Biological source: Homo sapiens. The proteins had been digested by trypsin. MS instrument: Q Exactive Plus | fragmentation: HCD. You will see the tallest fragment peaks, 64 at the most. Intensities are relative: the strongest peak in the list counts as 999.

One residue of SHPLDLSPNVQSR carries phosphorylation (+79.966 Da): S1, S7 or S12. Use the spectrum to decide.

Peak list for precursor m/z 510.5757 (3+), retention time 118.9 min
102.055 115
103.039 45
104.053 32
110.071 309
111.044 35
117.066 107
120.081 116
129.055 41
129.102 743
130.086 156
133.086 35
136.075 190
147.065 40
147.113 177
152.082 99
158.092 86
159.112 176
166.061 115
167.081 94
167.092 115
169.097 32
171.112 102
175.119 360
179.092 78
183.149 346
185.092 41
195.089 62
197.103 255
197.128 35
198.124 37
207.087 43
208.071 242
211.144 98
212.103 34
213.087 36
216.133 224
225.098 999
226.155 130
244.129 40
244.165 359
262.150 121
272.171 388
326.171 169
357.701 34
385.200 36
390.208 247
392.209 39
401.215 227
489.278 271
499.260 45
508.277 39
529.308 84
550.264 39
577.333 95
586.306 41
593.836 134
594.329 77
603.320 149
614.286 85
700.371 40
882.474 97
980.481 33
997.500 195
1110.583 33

The evidence from y3 at 390.208, y4 at 489.278 and y5 at 603.320 fits S7 and not S12. With the modification on S7 there is a fit to b2 at 225.098 and b5 at 550.264; with it on S1 there is not. It sits on S7: SHPLDLS[+79.9663]PNVQSR.

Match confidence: secure, 99%
Identified fragments: {"b2": 225.098, "y1": 175.119, "imm. H": 110.071, "y4": 489.278, "a2": 197.103, "y3": 390.208, "y9-H3PO4": 997.500, "int. PLD": 326.171, "y5": 603.320, "y2": 262.150, "y8-H3PO4": 882.474, "y1-NH3": 158.092, "y9-H3PO4++": 499.260, "b2-H2O": 207.087, "y6": 700.371, "b5": 550.264, "y7-H3PO4++": 385.200, "y10-H3PO4": 1110.583}